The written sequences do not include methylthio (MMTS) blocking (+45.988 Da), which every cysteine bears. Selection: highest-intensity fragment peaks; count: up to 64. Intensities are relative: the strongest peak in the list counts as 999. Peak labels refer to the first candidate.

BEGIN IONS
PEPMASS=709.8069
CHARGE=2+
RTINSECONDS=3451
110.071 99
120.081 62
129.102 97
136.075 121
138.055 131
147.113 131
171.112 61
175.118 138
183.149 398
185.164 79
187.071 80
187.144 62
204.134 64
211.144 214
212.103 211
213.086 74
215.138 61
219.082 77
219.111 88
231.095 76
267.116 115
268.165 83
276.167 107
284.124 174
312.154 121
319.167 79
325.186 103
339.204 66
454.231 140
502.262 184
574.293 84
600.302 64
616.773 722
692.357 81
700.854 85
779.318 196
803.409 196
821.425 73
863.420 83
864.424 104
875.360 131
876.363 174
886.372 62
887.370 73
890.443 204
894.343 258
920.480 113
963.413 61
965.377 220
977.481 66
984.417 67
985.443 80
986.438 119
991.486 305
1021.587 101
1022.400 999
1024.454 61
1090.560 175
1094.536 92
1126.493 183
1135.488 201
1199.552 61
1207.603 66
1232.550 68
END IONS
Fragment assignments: 1022.400 y9; 616.773 y11(2+); 894.343 y7; 965.377 y8; 1135.488 y10; 779.318 y6; 502.262 y4; 284.124 b3; 454.231 b5; 175.118 y1; 276.167 y2; 268.165 internal-PLG; 187.071 b2; 1232.550 y11; 339.204 internal-PLGA
Top hit: ADPLGADCQPETR
How sure: almost certain, 99%
Modifications: only the fixed ones | Elemental formula: C56H91N17O22S2 | Monoisotopic mass: 1417.5966 Da | Explained intensity: 40% | Cleavages seen: 9 of 12 | Source protein: Heparan-alpha-glucosaminide N-acetyltransferase (Hgsnat, A0A8I5ZT54) | Residues: 249-261 | Measured neutral mass: 1417.599 Da | Stretches of unproven order: A1-D2, C8-Q9, P10-E11

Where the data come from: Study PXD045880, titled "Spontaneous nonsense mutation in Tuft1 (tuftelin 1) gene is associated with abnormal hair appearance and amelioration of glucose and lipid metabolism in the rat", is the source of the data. The sample originates from Rattus norvegicus. Digestion was done with trypsin. Note that the data were acquired on Orbitrap Exploris 480 with HCD fragmentation.